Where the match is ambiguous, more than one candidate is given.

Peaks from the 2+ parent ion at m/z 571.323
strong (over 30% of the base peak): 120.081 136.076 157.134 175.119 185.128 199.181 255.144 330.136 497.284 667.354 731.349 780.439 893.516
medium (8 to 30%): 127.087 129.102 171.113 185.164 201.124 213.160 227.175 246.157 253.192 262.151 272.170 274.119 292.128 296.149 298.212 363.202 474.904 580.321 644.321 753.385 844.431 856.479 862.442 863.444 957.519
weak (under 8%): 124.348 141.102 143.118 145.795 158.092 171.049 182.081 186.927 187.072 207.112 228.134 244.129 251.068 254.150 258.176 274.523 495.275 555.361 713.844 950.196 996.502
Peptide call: AILLSM(ox)PQPR
ID confidence: 99%
PTMs: oxidation on M6
Intensity explained: 53%
Backbone bonds with an ion: 7 of 9
From protein: Uncharacterized protein (PTSG_02304, F2U1T7)
Location: 1831-1840
Measured neutral mass: 1140.631 Da
Annotated peaks: a2 157.134, y1-NH3 158.092, y1 175.119, b2 185.128, y2-NH3 255.144, y2 272.170, b3 298.212, y4 497.284, y5-CH4SO 580.321, y5 644.321, y6-CH4SO 667.354, y6 731.349, y7-CH4SO 780.439, y7 844.431, y8-CH4SO 893.516, y8 957.519

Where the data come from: Enzyme: trypsin.